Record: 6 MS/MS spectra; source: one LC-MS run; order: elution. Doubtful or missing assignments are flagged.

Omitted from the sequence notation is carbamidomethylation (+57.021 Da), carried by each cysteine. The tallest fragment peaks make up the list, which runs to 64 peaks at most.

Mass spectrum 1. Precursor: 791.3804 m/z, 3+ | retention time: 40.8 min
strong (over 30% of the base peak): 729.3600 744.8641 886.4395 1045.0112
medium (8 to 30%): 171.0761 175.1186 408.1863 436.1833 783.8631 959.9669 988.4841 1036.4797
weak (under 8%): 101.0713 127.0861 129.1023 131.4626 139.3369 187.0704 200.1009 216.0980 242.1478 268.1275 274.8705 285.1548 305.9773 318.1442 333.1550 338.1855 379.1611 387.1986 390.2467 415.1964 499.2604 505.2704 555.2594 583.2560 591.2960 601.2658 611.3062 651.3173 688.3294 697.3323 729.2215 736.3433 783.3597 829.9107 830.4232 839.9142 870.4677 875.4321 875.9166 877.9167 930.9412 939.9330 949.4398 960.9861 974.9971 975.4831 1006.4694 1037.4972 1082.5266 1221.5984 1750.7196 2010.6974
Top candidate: EGPP[Oxidation]GFP[Oxidation]GLP[Oxidation]GPP[Oxidation]GPP[Oxidation]GREGP[Oxidation]PGR, probability 0.15; else EGPP[Oxidation]GFP[Oxidation]GLP[Oxidation]GPP[Oxidation]GP[Oxidation]PGREGPP[Oxidation]GR, probability 0.15; else none of these, probability 0.70
The site of the modification is ambiguous.
Matched peaks (best match):
  886.4395 y18^2+
  744.8641 y15^2+
  729.3600 y22^3+
  1045.0112 y21^2+
  436.1833 b5-18
  988.4841 y20^2+
  1036.4797 b11-18
  175.1186 y1
  171.0761 P[Oxidation]G internal
  959.9669 y19^2+
  499.2604 y5
  829.9107 y17^2+
  415.1964 PP[Oxidation]GF internal
  651.3173 y13-17^2+
  601.2658 b6
  379.1611 b4-18
  583.2560 b6-18
  611.3062 y12^2+
  1221.5984 y12
  736.3433 y15-17^2+
  877.9167 y18-17^2+
  268.1275 GPP[Oxidation] internal
  187.0704 b2
  318.1442 P[Oxidation]GF internal
  688.3294 y14^2+

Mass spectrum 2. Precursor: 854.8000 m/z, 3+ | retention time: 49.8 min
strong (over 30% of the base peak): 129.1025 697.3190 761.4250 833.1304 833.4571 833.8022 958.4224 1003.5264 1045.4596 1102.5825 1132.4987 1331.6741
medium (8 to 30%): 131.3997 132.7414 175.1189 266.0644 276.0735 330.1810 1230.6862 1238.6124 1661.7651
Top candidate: RLTVM[Oxidation]SLQESGLKVNQPASFAIR as its M+1 isotope, probability 0.60; else none of these, probability 0.40
Matched peaks:
  1102.5825 y10
  1003.5264 y9
  833.1304 p-64^3+
  761.4250 y7
  1331.6741 b12
  1230.6862 y11
  175.1189 y1

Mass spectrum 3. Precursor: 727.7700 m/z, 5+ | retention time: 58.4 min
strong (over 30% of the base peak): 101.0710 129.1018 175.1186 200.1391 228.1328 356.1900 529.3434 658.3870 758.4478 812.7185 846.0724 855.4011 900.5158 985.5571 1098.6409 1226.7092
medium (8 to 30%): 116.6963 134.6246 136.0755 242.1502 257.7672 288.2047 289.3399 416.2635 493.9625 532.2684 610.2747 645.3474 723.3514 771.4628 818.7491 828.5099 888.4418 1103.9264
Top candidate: KVEELQACVETARQEQHEAQAQVAELELQLR as its M+1 isotope, probability 0.45; else KVEELQACVETARQEQHEAQAQ[Deamidated]VAELELQLR, probability 0.10; else KVEELQACVETARQEQHEAQ[Deamidated]AQVAELELQLR, probability 0.10; else KVEELQ[Deamidated]ACVETARQEQHEAQAQVAELELQLR, probability 0.10; else none of these, probability 0.25
Either deamidation, or the instrument picked a heavier isotope.
Matched peaks (best match):
  855.4011 b22^3+
  658.3870 y5
  529.3434 y4
  101.0710 Imm-Q
  900.5158 y7
  812.7185 b21^3+
  175.1186 y1
  888.4418 b23^3+
  288.2047 y2
  416.2635 y3
  771.4628 y6

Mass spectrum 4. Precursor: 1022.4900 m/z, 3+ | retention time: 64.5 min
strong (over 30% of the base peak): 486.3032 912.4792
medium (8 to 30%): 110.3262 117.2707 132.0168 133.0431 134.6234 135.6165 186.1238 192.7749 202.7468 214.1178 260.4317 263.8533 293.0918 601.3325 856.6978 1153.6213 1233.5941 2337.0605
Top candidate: GSCFWVAESEEKVVGM[Oxidation]VGALPVDDPTLR as its M+1 isotope, probability 0.60; else none of these, probability 0.40
Matched peaks:
  912.4792 y8
  486.3032 y4
  1153.6213 y11
  601.3325 y5
  133.0431 Imm-C(cam)
  186.1238 y3-18^2+

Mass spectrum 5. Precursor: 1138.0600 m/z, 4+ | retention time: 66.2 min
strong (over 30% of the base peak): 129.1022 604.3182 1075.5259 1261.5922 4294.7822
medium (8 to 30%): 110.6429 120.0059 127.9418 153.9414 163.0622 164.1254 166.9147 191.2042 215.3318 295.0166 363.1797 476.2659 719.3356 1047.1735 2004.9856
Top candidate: KIEDLGAAM[Oxidation]EEALILDNKYTEHSTVGLAQQWDQLDQLGMR as its M+3 isotope, probability 0.30; else KIEDLGAAM[Oxidation]EEALILDN[Deamidated]KYTEHSTVGLAQQWDQLDQLGMR as its M+2 isotope, probability 0.20; else none of these, probability 0.50
Either deamidation, or the instrument picked a heavier isotope.
Matched peaks (best match):
  1075.5259 y9
  1261.5922 y10
  604.3182 y5
  476.2659 y4
  363.1797 y3

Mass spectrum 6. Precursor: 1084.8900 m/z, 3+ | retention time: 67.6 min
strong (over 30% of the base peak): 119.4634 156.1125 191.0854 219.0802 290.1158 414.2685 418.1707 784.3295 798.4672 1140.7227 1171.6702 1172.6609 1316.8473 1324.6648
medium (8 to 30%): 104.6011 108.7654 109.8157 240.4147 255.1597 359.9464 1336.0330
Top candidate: M[Oxidation]AAQIIGN[Deamidated]MYSLTDQKDLAPYLPSVTPGLK, probability 0.25; else M[Oxidation]AAQIIGNMYSLTDQKDLAPYLPSVTPGLK as its M+1 isotope, probability 0.25; else M[Oxidation]AAQIIGNMYSLTDQ[Deamidated]KDLAPYLPSVTPGLK, probability 0.05; else none of these, probability 0.45
Either deamidation, or the instrument picked a heavier isotope.
Matched peaks (best match):
  414.2685 y4
  798.4672 y8
  219.0802 b2
  1171.6702 y11
  290.1158 b3
  418.1707 b4
  191.0854 a2

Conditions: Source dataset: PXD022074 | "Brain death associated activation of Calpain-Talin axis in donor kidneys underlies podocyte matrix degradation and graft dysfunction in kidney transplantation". The origin of the sample is Homo sapiens. Conditions of this sample: run type: fraction series; material: kidney cortex biopsy, pooled; fraction: gel slice 04. Peptides were produced with trypsin as the protease. Measured on Q Exactive HF.